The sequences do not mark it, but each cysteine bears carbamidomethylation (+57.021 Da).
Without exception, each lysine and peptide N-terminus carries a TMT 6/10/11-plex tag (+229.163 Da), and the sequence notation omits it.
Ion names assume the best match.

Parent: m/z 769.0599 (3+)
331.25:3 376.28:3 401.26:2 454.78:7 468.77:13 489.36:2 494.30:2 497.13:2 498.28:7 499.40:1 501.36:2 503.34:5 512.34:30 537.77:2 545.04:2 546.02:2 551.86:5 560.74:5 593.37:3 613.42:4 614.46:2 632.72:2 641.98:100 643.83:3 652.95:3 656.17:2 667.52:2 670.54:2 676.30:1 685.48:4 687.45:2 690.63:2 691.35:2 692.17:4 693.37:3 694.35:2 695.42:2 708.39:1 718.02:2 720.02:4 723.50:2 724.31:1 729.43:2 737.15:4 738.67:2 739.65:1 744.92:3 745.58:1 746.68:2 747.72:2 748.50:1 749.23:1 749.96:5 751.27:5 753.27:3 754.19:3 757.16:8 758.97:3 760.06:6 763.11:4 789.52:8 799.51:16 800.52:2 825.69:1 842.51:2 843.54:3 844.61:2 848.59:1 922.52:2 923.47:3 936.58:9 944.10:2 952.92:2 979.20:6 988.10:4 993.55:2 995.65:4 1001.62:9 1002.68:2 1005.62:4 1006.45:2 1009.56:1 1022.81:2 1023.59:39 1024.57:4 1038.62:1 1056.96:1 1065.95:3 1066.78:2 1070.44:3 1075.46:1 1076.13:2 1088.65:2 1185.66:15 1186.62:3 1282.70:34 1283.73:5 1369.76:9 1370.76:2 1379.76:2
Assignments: 789.52 is y6 | 1001.62 is y8 +PD | 1088.65 is y9 +S | 1185.66 is y10 +P | 593.37 is y10^2 | 1282.70 is y11 +P | 641.98 is y11^2 | 1369.76 is y12 +S | 685.48 is y12^2 | 754.19 is y13^2 +H | 988.10 is y18^2 | 331.25 is b1 +T | 613.42 is b5 | 799.51 is b6 +W | 936.58 is b7 +H | 468.77 is b7^2 | 1023.59 is b8 +S | 652.95 is b11^2 +PPS | 758.97 is b13^2 +PD | 1005.62 is b8-H2O | 995.65 is a8 | 512.34 is b8^2 or y4-H2O | 614.46 is b5 iso1 | 800.52 is b6 iso1 | 1002.68 is y8 iso1 | 1006.45 is b8-H2O iso1 | 1024.57 is b8 iso1 | 1186.62 is y10 iso1 | 1283.73 is y11 iso1 | 1370.76 is y12 iso1
First choice: TPAGGWHSPPSPDMQELLR
Confidence: very strong
Other possibilities: n/a
Molecular formula: C99[13C]4H158N27[15N]O30S
Calculated monoisotopic mass: 2304.1524 Da
Matched intensity: 65%
Cleavages seen: 9 of 18
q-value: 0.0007
Measured neutral mass: 2304.158 Da

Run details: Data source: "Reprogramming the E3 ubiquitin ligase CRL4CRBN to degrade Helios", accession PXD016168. Origin (species): Homo sapiens. Sample details: run type: fraction series; strain: Jurkat; material: cells; health: T-cell acute lymphoblastic leukemia cell line; time: 4 hours; tmt channels: vehicle (DMSO) x3, ALV1 1 µM, ALV2 1 µM; fraction: 24. Enzyme: trypsin. Instrument: Orbitrap Fusion Lumos (fragmentation by CID). Fragment masses are of low resolution, good to about 0.5 m/z.